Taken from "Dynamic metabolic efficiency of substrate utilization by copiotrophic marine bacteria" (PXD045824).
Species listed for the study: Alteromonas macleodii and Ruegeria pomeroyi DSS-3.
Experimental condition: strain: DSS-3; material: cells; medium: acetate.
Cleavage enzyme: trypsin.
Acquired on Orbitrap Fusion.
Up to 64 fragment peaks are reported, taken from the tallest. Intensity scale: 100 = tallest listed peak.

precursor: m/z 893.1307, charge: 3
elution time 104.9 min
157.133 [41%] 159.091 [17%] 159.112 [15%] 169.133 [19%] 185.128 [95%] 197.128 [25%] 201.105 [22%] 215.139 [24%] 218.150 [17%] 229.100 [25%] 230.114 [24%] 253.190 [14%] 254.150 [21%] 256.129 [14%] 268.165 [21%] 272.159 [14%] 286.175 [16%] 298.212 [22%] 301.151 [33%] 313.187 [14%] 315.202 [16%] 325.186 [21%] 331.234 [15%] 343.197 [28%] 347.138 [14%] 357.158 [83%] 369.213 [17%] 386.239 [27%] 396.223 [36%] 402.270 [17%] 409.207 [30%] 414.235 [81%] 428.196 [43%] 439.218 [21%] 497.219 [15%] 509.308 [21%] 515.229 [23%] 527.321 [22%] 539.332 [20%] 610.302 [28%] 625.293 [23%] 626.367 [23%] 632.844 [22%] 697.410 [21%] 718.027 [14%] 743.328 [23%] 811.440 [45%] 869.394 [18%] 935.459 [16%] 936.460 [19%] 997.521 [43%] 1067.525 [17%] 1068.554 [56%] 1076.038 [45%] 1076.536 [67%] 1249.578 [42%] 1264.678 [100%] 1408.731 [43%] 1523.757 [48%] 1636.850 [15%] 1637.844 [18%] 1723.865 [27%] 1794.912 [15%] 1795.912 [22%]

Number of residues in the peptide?
The peptide has 27 residues.

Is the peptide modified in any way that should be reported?
Nope.

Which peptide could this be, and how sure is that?
IALTGAPMQASIDGSPVAWNASHALAK (0.99)

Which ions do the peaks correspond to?
157.13 [a2], 159.09 [Imm-W], 169.13 [PV-CO internal], 185.13 [b2], 197.13 [PV internal], 201.11 [PM-CO internal], 215.14 [LT internal], 218.15 [y2], 229.10 [PM internal], 230.11 [TGA internal], 254.15 [LTG-H2O internal], 268.17 [PVA internal], 272.16 [LTG internal], 286.18 [ALT internal], 298.21 [b3], 331.23 [y3], 343.20 [ALTG internal], 357.16 [PMQ internal], 402.27 [y4], 428.20 [APMQ internal], 509.31 [b6-H2O], 515.23 [PMQAS internal], 527.32 [b6], 539.33 [y5], 626.37 [y6], 632.84 [y12^2+], 811.44 [y8], 997.52 [y9], 1067.53 [y21-NH3^2+], 1068.55 [y10], 1076.04 [y21^2+], 1076.54 [y21^2+ 13C], 1264.68 [y12], 1408.73 [y14], 1523.76 [y15], 1636.85 [y16], 1637.84 [y16 13C], 1723.87 [y17], 1794.91 [y18], 1795.91 [y18 13C]